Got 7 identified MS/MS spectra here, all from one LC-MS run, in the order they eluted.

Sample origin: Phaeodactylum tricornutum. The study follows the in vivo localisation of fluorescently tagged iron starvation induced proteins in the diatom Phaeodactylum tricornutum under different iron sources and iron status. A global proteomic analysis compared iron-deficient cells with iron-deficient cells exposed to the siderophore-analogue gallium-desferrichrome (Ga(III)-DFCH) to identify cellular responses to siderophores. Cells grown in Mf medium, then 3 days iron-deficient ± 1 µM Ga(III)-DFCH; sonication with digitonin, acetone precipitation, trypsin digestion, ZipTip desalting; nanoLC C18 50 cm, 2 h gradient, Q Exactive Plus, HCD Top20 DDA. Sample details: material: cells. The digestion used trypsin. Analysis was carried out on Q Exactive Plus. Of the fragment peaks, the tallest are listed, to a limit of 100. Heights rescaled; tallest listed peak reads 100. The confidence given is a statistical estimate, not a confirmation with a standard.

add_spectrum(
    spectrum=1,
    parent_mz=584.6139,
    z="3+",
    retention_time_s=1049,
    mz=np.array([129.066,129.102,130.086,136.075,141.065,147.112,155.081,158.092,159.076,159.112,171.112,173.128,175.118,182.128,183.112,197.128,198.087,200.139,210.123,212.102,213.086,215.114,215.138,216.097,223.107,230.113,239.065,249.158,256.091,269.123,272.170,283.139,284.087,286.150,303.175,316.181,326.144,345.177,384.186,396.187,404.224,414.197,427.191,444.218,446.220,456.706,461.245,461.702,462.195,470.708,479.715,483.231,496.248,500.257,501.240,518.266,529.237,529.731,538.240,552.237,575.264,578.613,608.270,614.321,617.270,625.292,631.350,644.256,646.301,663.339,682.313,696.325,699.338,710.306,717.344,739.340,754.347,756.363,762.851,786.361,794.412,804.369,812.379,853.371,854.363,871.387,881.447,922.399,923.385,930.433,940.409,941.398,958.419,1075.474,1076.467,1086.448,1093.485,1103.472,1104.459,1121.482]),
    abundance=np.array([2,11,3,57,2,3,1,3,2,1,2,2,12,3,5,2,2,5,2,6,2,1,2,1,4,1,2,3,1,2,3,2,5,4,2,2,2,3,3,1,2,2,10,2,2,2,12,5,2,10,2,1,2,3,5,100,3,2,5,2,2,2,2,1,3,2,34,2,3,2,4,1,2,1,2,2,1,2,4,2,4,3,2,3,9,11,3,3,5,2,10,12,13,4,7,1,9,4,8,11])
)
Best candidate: QVERGEGDSYIGGTQR 99%
Formula: C71H114N24O28
Theoretical neutral mass: 1750.8234 Da
Order not shown by the fragments: E3-E6
Labelled peaks: Y immonium (136.08), internal GT-H2O (141.07), y1-NH3 (158.09), internal GT (159.08), internal IG (171.11), y1 (175.12), internal GGT-H2O (198.09), a2 (200.14), b2-H2O (210.12), internal TQ-H2O (212.10), internal GGT (216.10), internal TQ (230.11), y2-NH3 (286.15), y2 (303.18), y6²⁺ (316.18), y3 (404.22), b8-H2O²⁺ (427.19), y4-NH3 (444.22), y4 (461.25), b9-H2O²⁺ (470.71), b9²⁺ (479.72), b4-NH3 (496.25), y5-H2O (500.26), y5-NH3 (501.24), y5 (518.27), b10-H2O²⁺ (552.24), precursor-H2O³⁺ (578.61), y6-NH3 (614.32), y6 (631.35), b12²⁺ (646.30), b6-NH3 (682.31), b6 (699.34), b7-NH3 (739.34), y14-NH3²⁺ (754.35), b7 (756.36), y14²⁺ (762.85), y7 (794.41), y15²⁺ (812.38), b8-H2O (853.37), b8-NH3 (854.36), b8 (871.39), y8 (881.45), b9-H2O (940.41), b9-NH3 (941.40), b9 (958.42), a10 (1093.49), b10-H2O (1103.47), b10-NH3 (1104.46), b10 (1121.48)

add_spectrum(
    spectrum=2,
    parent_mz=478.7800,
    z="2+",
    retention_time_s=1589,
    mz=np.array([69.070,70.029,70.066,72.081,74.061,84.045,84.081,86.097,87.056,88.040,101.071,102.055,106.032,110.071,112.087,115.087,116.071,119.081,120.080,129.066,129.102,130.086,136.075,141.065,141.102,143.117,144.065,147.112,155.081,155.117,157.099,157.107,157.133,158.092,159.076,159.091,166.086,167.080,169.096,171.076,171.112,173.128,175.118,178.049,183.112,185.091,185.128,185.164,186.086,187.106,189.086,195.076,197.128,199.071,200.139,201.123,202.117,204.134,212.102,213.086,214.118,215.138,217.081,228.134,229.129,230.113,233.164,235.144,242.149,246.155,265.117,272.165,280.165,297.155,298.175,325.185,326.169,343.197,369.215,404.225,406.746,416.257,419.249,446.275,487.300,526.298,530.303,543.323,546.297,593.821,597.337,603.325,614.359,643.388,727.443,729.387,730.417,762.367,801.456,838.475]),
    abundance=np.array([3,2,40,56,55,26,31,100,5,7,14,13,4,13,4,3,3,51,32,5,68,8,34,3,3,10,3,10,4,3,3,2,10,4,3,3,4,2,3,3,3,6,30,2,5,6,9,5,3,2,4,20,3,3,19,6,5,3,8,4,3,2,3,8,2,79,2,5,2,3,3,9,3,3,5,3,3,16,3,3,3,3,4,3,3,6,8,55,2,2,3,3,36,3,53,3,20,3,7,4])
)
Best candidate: TQLAPSIAR 99%
Formula: C41H73N13O13
Theoretical neutral mass: 955.5451 Da
Order not shown by the fragments: T1-Q2, S6-I7
Labelled peaks: P immonium (70.07), a1 (74.06), Q-NH3 immonium (84.05), L/I immonium (86.10), Q immonium (101.07), R-NH3 immonium (112.09), internal AP-CO (141.10), y1-H2O (157.11), internal LA-CO (157.13), y1-NH3 (158.09), internal PS-H2O (167.08), internal AP (169.10), internal SI-CO (173.13), y1 (175.12), internal SI-H2O (183.11), internal PS (185.09), internal LA (185.13), internal SI (201.12), a2 (202.12), b2-H2O (212.10), b2-NH3 (213.09), y2-NH3 (229.13), b2 (230.11), internal QL (242.15), y2 (246.16), y5²⁺ (272.17), internal PSI-H2O (280.17), internal PSI (298.18), b3-H2O (325.19), b3-NH3 (326.17), b3 (343.20), internal LAPS (369.22), y8-H2O²⁺ (419.25), y4 (446.28), y5-NH3 (526.30), y5 (543.32), y6-NH3 (597.34), y6 (614.36), y7 (727.44), y8-NH3 (838.48)

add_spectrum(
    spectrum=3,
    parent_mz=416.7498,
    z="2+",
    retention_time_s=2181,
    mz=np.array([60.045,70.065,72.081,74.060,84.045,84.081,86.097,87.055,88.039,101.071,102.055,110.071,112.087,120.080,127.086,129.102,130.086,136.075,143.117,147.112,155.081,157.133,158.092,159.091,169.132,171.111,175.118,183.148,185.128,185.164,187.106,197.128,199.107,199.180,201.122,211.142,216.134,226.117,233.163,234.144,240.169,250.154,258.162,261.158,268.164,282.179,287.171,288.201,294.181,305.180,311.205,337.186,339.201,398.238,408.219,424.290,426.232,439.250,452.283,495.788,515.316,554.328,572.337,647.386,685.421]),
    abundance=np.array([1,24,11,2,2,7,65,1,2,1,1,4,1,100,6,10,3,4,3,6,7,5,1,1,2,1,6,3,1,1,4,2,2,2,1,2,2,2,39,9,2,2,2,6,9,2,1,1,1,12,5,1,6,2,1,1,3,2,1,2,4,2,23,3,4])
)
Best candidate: FLGPLASK 99%
Formula: C40H65N9O10
Theoretical neutral mass: 831.4854 Da
Order not shown by the fragments: P4-L5
Labelled peaks: S immonium (60.05), P immonium (70.07), K-NH3 immonium (84.08), L/I immonium (86.10), F immonium (120.08), internal GP-CO (127.09), y1-H2O (129.10), y1-NH3 (130.09), internal LG-CO (143.12), y1 (147.11), internal GP (155.08), internal LA-CO (157.13), internal LG (171.11), internal PL-CO (183.15), internal LA (185.13), y4-NH3²⁺ (201.12), internal PL (211.14), y2-H2O (216.13), a2 (233.16), y2 (234.14), y5²⁺ (258.16), b2 (261.16), internal LGP (268.16), internal PLA (282.18), y3-H2O (287.17), y3 (305.18), internal GPLA (339.20), y5 (515.32), y6-H2O (554.33), y6 (572.34), y7 (685.42)

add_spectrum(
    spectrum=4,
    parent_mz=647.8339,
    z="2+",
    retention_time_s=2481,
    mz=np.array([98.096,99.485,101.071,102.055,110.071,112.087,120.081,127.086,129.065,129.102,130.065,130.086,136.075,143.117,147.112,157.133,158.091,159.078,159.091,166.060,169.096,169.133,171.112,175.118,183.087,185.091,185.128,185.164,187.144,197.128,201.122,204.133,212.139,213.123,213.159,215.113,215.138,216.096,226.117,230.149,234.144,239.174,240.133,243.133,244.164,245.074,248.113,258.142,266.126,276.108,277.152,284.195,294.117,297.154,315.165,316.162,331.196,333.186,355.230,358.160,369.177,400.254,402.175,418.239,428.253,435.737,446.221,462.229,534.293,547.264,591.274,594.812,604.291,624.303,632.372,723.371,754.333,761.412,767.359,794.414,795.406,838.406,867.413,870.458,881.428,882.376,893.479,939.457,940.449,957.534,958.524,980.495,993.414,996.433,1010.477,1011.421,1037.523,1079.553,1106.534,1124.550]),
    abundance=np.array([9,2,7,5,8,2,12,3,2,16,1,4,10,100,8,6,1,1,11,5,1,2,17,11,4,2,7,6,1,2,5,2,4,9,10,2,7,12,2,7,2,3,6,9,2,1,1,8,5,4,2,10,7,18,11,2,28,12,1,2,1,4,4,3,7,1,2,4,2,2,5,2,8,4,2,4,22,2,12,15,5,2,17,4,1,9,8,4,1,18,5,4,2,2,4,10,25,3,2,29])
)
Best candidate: TNWVAVQYASR 90%
Formula: C58H87N17O17
Theoretical neutral mass: 1293.6466 Da
Order not shown by the fragments: T1-N2, Q7-Y8, A9-S10
Labelled peaks: Q immonium (101.07), R-NH3 immonium (112.09), Y immonium (136.08), y1-NH3 (158.09), W immonium (159.09), y1 (175.12), b2 (216.10), y3-NH3 (316.16), y3 (333.19), b3 (402.18), y5 (624.30), y6 (723.37), y7 (794.41), y8 (893.48), y9 (1079.55)

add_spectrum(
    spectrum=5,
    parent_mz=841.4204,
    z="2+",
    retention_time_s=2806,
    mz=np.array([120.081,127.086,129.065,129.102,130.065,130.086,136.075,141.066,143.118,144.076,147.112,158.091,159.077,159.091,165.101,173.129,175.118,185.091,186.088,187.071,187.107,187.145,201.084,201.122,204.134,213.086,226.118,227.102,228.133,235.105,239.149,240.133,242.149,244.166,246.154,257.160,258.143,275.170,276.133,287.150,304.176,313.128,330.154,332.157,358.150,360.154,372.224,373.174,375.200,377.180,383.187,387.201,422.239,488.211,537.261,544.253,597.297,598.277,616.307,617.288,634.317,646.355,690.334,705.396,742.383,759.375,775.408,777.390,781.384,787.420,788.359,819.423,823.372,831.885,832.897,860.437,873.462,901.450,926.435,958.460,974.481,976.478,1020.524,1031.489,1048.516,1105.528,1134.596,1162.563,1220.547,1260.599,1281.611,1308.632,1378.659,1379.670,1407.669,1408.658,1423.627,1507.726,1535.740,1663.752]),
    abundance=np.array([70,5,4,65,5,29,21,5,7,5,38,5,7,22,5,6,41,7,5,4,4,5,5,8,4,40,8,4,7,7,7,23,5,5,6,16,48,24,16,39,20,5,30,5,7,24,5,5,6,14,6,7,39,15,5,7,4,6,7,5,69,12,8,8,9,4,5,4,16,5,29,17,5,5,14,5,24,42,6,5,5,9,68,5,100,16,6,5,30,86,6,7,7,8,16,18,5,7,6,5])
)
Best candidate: FRPSGGGELFPDFQK 99%
Formula: C78H112N20O22
Theoretical neutral mass: 1680.8260 Da
Order not shown by the fragments: F1-R2, S4-E8
Labelled peaks: F immonium (120.08), y1-H2O (129.10), y1-NH3 (130.09), y1 (147.11), internal GE-CO (159.08), internal PS (185.09), internal GE (187.07), internal PD (213.09), y2-H2O (257.16), y2-NH3 (258.14), y2 (275.17), internal FQ (276.13), b2-NH3 (287.15), b2 (304.18), internal FPD (360.15), y3 (422.24), internal PDFQ (488.21), y4 (537.26), y5-H2O (616.31), y5-NH3 (617.29), y5 (634.32), y6 (781.38), b8 (788.36), precursor-NH3²⁺ (832.90), b9 (901.45), a10 (1020.52), b10-NH3 (1031.49), b10 (1048.52), b12 (1260.60), y12 (1281.61), y13 (1378.66), a13 (1379.67), b13 (1407.67)

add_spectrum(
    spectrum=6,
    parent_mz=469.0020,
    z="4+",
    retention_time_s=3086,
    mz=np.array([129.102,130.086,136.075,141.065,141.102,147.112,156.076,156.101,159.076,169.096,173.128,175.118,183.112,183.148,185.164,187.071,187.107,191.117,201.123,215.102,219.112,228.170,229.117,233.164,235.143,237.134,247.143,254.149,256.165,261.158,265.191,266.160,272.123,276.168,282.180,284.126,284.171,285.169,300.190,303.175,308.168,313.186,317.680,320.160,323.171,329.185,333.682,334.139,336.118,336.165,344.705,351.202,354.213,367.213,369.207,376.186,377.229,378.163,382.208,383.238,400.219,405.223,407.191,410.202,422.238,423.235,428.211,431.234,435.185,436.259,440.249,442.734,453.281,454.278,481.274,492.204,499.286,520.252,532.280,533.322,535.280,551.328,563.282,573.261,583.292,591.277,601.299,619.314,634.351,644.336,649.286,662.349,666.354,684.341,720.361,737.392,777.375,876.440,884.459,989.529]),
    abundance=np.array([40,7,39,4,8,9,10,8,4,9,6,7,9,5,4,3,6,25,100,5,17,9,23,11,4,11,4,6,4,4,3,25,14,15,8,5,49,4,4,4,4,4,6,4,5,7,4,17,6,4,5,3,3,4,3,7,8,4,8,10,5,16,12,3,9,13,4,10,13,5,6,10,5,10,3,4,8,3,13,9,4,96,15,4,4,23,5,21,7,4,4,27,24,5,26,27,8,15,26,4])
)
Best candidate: VKVGDYVDIFADPAVHK 99%
Formula: C87H133N21O25
Theoretical neutral mass: 1871.9781 Da
Order not shown by the fragments: V1-K2, V3-D5, V7-D8
Labelled peaks: y1-H2O (129.10), y1-NH3 (130.09), Y immonium (136.08), y1 (147.11), b2 (228.17), y2-H2O (266.16), internal VGD (272.12), y5²⁺ (276.17), internal ADP (284.13), y2 (284.17), internal AVH (308.17), y6²⁺ (333.68), internal FAD (334.14), internal GDY (336.12), internal DIF (376.19), internal DYV (378.16), y3 (383.24), internal KVGD (400.22), internal PAVH (405.22), internal VGDY (435.19), y8²⁺ (442.73), y4 (454.28), b5-H2O (481.27), b5 (499.29), y5 (551.33), a6 (634.35), b6-H2O (644.34), b6 (662.35), y6 (666.35), y7-NH3 (720.36), y7 (737.39), b8 (876.44), y8 (884.46), b9 (989.53)
Further peaks fit a co-eluting peptide: LSVLSAITSTQQR (3+), giving y1 (175.12), b2 (201.12), b3 (300.19), y2 (303.18), y3 (431.23), y4 (532.28), y5 (619.31)

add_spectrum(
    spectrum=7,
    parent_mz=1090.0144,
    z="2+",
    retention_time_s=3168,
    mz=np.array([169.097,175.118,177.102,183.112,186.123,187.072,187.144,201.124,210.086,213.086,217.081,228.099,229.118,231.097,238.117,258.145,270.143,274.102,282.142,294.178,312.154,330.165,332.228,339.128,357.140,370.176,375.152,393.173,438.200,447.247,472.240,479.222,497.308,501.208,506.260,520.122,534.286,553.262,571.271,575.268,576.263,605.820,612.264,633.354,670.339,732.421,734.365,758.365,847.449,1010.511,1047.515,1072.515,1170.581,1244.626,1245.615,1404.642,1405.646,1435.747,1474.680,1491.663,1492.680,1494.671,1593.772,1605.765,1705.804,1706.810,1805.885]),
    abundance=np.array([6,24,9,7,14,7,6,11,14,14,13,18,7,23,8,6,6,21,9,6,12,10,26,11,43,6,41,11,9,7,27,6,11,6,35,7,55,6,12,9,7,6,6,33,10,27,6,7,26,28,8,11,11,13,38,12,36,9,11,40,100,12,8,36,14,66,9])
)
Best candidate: GSTEVTLSC[Carbamidomethyl]SFYDVVSDGKK 99%
Formula: C93H147N23O35S
Theoretical neutral mass: 2178.0151 Da
Order not shown by the fragments: G1-E4, C9-F11, S16-D17, G18-K20
Labelled peaks: b3-H2O (228.10), internal TEV-H2O (312.15), internal TEV (330.17), y3 (332.23), b4-H2O (357.14), b4 (375.15), y5 (534.29), b6 (575.27), y6 (633.35), b7-H2O (670.34), y7 (732.42), y8 (847.45), y9 (1010.51), y12 (1404.64), y13 (1491.66), y15 (1705.80)